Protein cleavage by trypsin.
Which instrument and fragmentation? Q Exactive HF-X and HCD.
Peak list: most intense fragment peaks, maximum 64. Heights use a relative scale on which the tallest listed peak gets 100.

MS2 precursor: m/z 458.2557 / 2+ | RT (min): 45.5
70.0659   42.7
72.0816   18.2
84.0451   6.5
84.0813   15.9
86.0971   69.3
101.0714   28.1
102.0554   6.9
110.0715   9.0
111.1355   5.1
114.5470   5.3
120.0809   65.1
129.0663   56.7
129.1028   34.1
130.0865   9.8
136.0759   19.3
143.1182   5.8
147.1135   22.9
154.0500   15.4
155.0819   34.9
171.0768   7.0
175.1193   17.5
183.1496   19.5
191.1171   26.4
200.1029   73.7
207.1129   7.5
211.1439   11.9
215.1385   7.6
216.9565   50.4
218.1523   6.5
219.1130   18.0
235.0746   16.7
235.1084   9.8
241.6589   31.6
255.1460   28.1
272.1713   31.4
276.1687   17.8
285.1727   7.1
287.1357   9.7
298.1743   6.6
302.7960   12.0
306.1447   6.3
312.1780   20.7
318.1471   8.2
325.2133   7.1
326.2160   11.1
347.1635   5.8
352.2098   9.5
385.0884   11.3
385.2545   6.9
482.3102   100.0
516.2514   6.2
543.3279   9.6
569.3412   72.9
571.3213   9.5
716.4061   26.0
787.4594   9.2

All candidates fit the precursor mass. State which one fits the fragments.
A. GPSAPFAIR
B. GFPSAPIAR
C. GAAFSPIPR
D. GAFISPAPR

It's C: GAAFSPIPR. b and y ions that find a matching peak: 2 for A, 1 for B, 11 for C and 4 for D.

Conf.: 0.99
Matched peaks:
Imm-P	70.0659
Imm-L/I	86.0971
a2	101.0714
Imm-F	120.0809
b2	129.0663
y1	175.1193
internal PI-CO	183.1496
internal AF-CO	191.1171
b3	200.1029
internal FS-CO	207.1129
internal PI	211.1439
internal AF	219.1130
internal FS	235.1084
y4^2	241.6589
y2-NH3	255.1460
y2	272.1713
y5-H2O^2	276.1687
y5^2	285.1727
internal SPI	298.1743
internal AFS	306.1447
y3	385.2545
y4	482.3102
y5	569.3412
y6	716.4061
y7	787.4594